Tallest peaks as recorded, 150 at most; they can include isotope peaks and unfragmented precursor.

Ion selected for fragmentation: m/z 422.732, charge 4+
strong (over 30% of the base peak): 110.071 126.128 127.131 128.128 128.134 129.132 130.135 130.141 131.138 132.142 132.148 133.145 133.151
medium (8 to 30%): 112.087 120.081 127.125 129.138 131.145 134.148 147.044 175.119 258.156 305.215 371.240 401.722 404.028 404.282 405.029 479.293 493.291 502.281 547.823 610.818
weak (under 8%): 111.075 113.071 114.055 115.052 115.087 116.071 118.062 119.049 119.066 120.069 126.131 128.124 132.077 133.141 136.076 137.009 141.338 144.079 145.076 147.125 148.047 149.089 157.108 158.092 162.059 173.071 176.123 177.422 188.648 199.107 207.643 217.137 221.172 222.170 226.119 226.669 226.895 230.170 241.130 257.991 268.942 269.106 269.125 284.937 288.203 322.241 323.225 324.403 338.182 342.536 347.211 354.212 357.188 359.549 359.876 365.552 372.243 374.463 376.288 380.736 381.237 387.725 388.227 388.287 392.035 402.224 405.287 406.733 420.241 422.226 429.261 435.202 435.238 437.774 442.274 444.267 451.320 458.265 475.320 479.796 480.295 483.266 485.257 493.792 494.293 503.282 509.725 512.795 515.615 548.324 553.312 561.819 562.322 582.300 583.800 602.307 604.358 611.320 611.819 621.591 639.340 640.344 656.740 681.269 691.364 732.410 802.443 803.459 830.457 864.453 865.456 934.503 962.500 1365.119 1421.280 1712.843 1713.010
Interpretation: [+304.2071]-VAERPQHMLM[+15.9949]R
Confidence in the match: 80%
Other possibilities: [+304.2071]-VAERPQHM[+15.9949]LMR (confidence 20%)
From protein: Ribonucleoside-diphosphate reductase large subunit (RRM1, P23921); Taxon: Homo sapiens; Neutral mass: 1686.899 Da
Fragment ions (best match):
110.071 immonium H
111.075 immonium H iso1
112.087 immonium R-NH3
126.128 tag reporter
126.131 tag reporter
127.125 tag reporter
127.131 tag reporter
128.124 tag reporter
128.128 tag reporter
128.134 tag reporter
129.132 tag reporter
129.138 tag reporter
130.135 tag reporter
130.141 tag reporter
131.138 tag reporter
131.145 tag reporter
132.142 tag reporter
132.148 tag reporter
133.141 tag reporter
133.145 tag reporter
133.151 tag reporter
134.148 tag reporter
157.108 y1-H2O
158.092 y1-NH3
175.119 y1
176.123 y1 iso1
258.156 y2-CH4SO
305.215 whole tag
357.188 AER internal
371.240 y3-CH4SO
372.243 y3-CH4SO iso1
376.288 a1
380.736 b4^2
381.237 b4^2 iso1
404.282 b1
405.287 b1 iso1
406.733 prec-CH4SO^4
429.261 b5^2
435.238 y3
475.320 b2
493.291 b6^2
493.792 b6^2 iso1
494.293 b6^2 iso2
502.281 y4-CH4SO
503.282 y4-CH4SO iso1
553.312 b7-NH3^2
561.819 b7^2
562.322 b7^2 iso1
604.358 b3
639.340 y5-CH4SO
640.344 y5-CH4SO iso1
864.453 y7-CH4SO
865.456 y7-CH4SO iso1

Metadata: Biological source: Homo sapiens. Digestion enzyme: trypsin. How were the spectra acquired? On Orbitrap Exploris 480, using HCD.